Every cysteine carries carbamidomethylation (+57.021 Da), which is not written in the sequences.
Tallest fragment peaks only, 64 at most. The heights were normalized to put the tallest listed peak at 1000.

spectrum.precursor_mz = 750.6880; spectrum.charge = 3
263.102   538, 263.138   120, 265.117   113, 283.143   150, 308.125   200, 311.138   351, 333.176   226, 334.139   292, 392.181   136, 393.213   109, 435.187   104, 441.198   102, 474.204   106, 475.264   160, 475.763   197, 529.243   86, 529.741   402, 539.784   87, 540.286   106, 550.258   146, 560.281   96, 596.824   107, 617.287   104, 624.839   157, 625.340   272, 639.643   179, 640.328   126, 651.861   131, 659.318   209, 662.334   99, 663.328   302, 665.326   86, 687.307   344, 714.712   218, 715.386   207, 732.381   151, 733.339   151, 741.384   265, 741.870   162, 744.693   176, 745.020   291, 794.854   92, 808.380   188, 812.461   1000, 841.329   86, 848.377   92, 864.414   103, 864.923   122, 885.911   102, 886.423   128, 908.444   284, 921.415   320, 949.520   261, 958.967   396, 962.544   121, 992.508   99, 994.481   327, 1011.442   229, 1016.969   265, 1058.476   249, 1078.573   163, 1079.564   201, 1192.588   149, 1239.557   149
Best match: DFATSIDKNTVHGSDSLEN[Deamidated]AK
Certainty: high, 95%
Mass error: -1.2 ppm | Backbone bonds with an ion: 9 of 20 | Observed mass: 2249.042 Da | Stretches of unproven order: D1-F2, D7-V11, G13-D15, S16-E18, N19-K21
Ions assigned: 263.102 is b2; 333.176 is y3; 334.139 is b3; 435.187 is b4; 529.741 is y10^2+; 617.287 is b6-18; 639.643 is y18^3+; 662.334 is y6; 663.328 is y19^3+; 665.326 is b12^2+; 745.020 is p-17^3+; 808.380 is y15^2+; 864.923 is y16^2+; 885.911 is b17-18^2+; 908.444 is y17^2+; 921.415 is y9; 958.967 is y18^2+; 994.481 is y19^2+; 1058.476 is y10; 1192.588 is b11

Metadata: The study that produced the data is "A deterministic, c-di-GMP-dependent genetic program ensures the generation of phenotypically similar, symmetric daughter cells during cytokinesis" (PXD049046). Taxonomy: Myxococcus xanthus. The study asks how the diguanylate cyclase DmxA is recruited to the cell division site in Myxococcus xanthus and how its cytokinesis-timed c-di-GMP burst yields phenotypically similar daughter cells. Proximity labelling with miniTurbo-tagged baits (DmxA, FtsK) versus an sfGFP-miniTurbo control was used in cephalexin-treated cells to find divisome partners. Experimental condition: material: cells; treatment: biotin 100 µM and cephalexin 35 µg/ml; time: 4 h; medium: 1% CTT liquid medium; extract: streptavidin enrichment of biotinylated proteins, on-bead tryptic digest. Protease: trypsin. Mass spectrometer: Orbitrap Exploris 480. Fragmentation method: HCD.